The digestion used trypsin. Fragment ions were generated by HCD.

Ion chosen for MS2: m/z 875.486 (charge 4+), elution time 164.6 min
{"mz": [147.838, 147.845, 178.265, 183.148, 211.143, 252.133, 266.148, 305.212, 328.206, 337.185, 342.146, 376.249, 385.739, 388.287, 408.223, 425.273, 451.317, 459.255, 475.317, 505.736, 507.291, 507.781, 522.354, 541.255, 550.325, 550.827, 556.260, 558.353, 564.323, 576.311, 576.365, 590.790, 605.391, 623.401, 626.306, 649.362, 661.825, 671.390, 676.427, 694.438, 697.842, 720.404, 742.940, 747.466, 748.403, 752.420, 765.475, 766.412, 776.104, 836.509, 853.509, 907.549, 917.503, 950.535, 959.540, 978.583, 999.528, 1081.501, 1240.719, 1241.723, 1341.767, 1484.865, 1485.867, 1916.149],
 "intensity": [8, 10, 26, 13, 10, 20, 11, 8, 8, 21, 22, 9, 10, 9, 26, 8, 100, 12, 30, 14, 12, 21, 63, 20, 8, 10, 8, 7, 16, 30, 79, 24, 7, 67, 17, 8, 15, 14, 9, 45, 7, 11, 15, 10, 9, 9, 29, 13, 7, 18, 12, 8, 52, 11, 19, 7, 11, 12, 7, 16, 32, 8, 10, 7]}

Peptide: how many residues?
Number of residues: 31.

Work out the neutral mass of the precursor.
Neutral mass = 4 × (m/z − 1.00728) = 3497.915 Da.

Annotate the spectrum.
451.317 = y1 | 522.354 = y2 | 623.401 = y3 | 694.438 = y4 | 765.475 = y5 | 836.509 = y6 | 907.549 = y7 | 978.583 = y8 | 1484.865 = y14 | 742.940 = y14²⁺ | 376.249 = b1 | 475.317 = b2 | 576.365 = b3 | 917.503 = b6 | 1240.719 = b9 | 1341.767 = b10 | 605.391 = y3-H2O | 676.427 = y4-H2O | 747.466 = y5-H2O | 558.353 = b3-H2O | 853.509 = b6-CH4SO | 183.148 = int(PL-CO) | 211.143 = int(PL) | 266.148 = int(PPA) | 337.185 = int(PPAA) | 342.146 = int(PPM[Oxidation]) | 408.223 = int(PPAAA) | 425.273 = int(PLLT) | 507.291 = int(PPAAAV) | 305.212 = tag ion | 1485.867 = y14 isotope

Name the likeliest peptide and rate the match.
[TMTpro]-AVTPPM[Oxidation]PLLTPAT[Phospho]PGGLPPAAAVAAAAATAK[TMTpro]
Estimated confidence: 98%
Alternatives: none found

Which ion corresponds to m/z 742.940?
m/z 742.940 = y14²⁺; the last 14 residues (PPAAAVAAAAATAK), charge 2+.

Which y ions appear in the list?
y1, y2, y3, y4, y5, y6, y7, y8 and y14.

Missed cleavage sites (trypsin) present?
Missed cleavages: none.